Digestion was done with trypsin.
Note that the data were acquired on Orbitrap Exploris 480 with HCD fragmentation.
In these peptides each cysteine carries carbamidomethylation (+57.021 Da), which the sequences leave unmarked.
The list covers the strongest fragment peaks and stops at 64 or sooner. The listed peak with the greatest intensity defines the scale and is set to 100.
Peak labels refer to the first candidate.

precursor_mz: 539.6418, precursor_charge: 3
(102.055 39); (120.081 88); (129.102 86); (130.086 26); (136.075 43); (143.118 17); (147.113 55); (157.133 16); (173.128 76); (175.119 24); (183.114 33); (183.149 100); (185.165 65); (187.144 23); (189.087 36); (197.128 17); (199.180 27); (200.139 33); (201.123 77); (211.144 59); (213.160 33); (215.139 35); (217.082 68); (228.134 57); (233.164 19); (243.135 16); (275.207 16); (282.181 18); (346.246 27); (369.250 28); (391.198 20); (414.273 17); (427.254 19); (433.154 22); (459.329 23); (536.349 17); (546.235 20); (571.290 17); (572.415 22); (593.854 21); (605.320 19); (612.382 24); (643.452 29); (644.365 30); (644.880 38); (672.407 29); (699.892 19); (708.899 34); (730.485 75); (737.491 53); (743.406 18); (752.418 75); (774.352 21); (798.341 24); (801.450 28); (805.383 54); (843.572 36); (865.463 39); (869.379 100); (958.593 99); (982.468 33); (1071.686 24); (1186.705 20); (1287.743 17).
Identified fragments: 147.113: y1; 275.207: y2; 346.246: y3; 459.329: y4; 572.415: y5; 643.452: y6; 730.485: y7; 843.572: y8; 958.593: y9; 1071.686: y10; 536.349: y10++; 1186.705: y11; 593.854: y11++; 1287.743: y12; 708.899: y13++; 752.418: y14++; 201.123: b2; 546.235: b5; 774.352: b7; 129.102: y1-H2O; 130.086: y1-NH3; 699.892: y13-H2O++; 743.406: y14-H2O++; 183.114: b2-H2O; 173.128: a2; 369.250: internal-ALLA; 433.154: internal-SETD; 102.055: Imm-E
Assignment: LSETDIDLSALLAKK
How sure: secure, 99%
Competing matches: none found
Monoisotopic mass: 1615.9033 Da; Cleavages seen: 14 of 14; Observed mass: 1615.904 Da; Residues the ladder does not order: none